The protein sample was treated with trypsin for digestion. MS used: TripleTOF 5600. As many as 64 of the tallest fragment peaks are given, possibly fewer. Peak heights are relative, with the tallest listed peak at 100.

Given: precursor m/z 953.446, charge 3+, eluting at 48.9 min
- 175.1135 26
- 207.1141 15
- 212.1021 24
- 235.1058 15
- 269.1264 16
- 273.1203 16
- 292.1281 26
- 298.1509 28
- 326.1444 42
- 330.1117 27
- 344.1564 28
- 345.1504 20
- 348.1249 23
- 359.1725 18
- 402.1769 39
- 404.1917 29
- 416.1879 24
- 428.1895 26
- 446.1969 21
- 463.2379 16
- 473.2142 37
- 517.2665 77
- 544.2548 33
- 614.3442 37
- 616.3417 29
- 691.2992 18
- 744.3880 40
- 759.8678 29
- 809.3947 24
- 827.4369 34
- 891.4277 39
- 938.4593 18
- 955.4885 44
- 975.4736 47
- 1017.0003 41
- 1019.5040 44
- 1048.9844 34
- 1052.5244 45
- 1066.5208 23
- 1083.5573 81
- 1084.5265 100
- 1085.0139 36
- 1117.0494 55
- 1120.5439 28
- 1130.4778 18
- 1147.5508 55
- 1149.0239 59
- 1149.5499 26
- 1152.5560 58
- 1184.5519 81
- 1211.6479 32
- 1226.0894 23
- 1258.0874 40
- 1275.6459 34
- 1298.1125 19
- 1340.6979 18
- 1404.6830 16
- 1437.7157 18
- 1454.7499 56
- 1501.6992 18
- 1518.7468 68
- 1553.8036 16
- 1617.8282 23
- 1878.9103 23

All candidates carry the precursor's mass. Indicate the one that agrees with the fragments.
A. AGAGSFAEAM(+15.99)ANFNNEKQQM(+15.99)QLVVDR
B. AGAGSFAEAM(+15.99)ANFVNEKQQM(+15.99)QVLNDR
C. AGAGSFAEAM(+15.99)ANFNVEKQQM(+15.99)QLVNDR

Option B. b and y ions with a match: 11 for A, 22 for B and 19 for C.

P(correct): 99%
Assignments: {"404.1917": "y3+ +NDR", "517.2665": "y4+ +L", "616.3417": "y5+ +V", "744.3880": "y6+ +Q", "891.4277": "y7+ +M(+15.99)", "1019.5040": "y8+ +Q", "1147.5508": "y9+ +Q", "1275.6459": "y10+ +K", "1404.6830": "y11+ +E", "1518.7468": "y12+ +N", "759.8678": "y12++", "1617.8282": "y13+ +V", "809.3947": "y13++", "1878.9103": "y15+ +NF", "975.4736": "y16++ +A", "1048.9844": "y17++ +M(+15.99)", "1084.5265": "y18++ +A", "1149.0239": "y19++ +E", "1184.5519": "y20++ +A", "1258.0874": "y21++ +F", "344.1564": "b5+", "691.2992": "b8+ +FAE", "273.1203": "y2-NH3+", "827.4369": "y7-CH4SO+", "955.4885": "y8-CH4SO+", "1083.5573": "y9-CH4SO+", "1211.6479": "y10-CH4SO+", "1340.6979": "y11-CH4SO+", "1501.6992": "y12-NH3+", "1553.8036": "y13-CH4SO+", "1017.0003": "y17-CH4SO++", "1152.5560": "y20-CH4SO++", "1226.0894": "y21-CH4SO++", "326.1444": "b5-H2O+", "473.2142": "b6-H2O+", "544.2548": "b7-H2O+", "207.1141": "int(SF-CO)", "235.1058": "int(SF)", "292.1281": "int(GSF)"}